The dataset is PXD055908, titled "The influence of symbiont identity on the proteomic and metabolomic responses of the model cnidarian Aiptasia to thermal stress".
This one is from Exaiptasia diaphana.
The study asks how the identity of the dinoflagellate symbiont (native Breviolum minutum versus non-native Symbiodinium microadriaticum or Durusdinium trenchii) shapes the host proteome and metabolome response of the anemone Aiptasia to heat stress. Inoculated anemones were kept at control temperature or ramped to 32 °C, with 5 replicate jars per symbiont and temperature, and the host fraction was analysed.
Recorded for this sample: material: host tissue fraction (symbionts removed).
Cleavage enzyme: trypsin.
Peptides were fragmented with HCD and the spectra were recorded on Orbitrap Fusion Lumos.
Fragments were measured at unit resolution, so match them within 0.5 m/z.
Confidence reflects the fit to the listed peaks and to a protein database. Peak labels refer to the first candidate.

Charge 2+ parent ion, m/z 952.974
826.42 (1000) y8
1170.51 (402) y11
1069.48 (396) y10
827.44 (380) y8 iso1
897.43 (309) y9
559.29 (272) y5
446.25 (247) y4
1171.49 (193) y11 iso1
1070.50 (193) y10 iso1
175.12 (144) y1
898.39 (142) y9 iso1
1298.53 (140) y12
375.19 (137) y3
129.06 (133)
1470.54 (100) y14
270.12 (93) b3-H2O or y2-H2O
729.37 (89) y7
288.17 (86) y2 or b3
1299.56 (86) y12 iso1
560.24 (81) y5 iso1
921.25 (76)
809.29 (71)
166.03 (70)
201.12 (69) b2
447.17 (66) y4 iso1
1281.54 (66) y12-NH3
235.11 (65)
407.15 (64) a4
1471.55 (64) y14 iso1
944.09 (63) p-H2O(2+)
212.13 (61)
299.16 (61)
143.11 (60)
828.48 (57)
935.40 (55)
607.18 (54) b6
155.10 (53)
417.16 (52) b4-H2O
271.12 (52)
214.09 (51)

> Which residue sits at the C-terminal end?
Arginine, symbol R.

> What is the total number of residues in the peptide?
Residue count: 18.

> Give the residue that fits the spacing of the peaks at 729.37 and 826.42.
Subtraction gives 97.05, which matches the residue mass of proline (P) (97.05).

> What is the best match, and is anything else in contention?
#1 LSSM[Oxidation]GDQTD[Carbamidomethyl]APGIIASLR (0.90)

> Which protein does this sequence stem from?
Uncharacterized protein (A0A913WWE5), residues 1711 to 1728.